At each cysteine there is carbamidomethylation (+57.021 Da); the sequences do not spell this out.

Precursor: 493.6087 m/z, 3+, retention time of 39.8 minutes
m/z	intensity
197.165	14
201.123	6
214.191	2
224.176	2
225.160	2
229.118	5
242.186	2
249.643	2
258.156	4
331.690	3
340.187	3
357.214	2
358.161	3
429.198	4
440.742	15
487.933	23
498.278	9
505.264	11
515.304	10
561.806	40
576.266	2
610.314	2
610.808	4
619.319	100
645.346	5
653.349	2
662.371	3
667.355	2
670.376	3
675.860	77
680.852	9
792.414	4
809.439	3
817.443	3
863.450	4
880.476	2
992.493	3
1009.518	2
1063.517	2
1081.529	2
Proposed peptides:
  KIDIEAFFPSRR, 0.99
Modifications: none | Molecular formula: C68H107N19O18 | Theoretical neutral mass: 1477.8041 Da | Intensity explained: 92% | Protein's organism: Chaetomium thermophilum
Explained peaks:
515.304: y4
258.156: y4++
662.371: y5 +F
331.690: y5++
809.439: y6 +F
880.476: y7 +A
440.742: y7++
1009.518: y8 +E
505.264: y8++
561.806: y9++ +I
619.319: y10++ +D
675.860: y11++ +I
242.186: b2 +KI
357.214: b3 +D
670.376: b6 +IEA
817.443: b7 +F
498.278: y4-NH3
249.643: y4-NH3++
645.346: y5-NH3
792.414: y6-NH3
863.450: y7-NH3
992.493: y8-NH3
610.314: y10-H2O++
610.808: y10-NH3++
224.176: b2-H2O
225.160: b2-NH3
340.187: b3-NH3
653.349: b6-NH3
214.191: a2
487.933: precursor-NH3+++
201.123: int. ID-CO
229.118: int. ID
358.161: int. DIE
429.198: int. DIEA

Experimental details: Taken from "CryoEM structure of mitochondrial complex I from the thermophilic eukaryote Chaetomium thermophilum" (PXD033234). The biological material was derived from Thermochaetoides thermophila. Sample conditions: material: purified mitochondrial complex I. Proteins were proteolysed with trypsin. MS2 spectra: HCD, acquired on Orbitrap Fusion Lumos.